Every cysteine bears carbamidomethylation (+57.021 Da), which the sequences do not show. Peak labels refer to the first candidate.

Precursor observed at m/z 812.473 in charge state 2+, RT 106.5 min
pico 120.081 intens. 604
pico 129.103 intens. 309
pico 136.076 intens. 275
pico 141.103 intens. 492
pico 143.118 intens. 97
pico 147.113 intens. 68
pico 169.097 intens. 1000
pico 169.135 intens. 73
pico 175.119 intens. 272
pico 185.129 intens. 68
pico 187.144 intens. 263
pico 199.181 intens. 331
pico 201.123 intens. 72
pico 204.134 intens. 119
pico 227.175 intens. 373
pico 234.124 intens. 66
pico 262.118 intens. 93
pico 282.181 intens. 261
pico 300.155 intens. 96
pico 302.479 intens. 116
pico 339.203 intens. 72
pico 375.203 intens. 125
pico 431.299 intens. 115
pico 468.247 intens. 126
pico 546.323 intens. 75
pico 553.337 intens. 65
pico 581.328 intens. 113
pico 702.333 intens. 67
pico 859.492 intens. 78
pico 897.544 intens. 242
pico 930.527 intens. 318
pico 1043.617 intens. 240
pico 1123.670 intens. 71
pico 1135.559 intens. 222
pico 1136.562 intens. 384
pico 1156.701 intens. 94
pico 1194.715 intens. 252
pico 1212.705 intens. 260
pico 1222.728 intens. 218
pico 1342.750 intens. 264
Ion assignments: 147.113 is y1 +K | 204.134 is y2 +G | 431.299 is y4 +KV | 546.323 is y5 +D | 859.492 is y8 +EAI | 930.527 is y9 +A | 1043.617 is y10 +I | 1156.701 is y11 +L | 1342.750 is y13 +GE | 169.097 is b2 +PA | 282.181 is b3 +I | 339.203 is b4 +G | 468.247 is b5 +E | 581.328 is b6 +L | 129.103 is y1-H2O | 141.103 is a2 | 553.337 is a6 | 185.129 is internal AI | 199.181 is internal LI-CO | 227.175 is internal LI | 300.155 is internal IGE
Likeliest peptide: PAIGELIAEAIDKVGK [very strong, 99%]
Molecular formula: C73H126N18O23; Calculated monoisotopic mass: 1622.9243 Da; Cleavages seen: 11 of 15

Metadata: Species sampled: Microbacterium sp. Experimental condition: strain: HG3. Proteolysis: trypsin. Recorded on Q Exactive HF.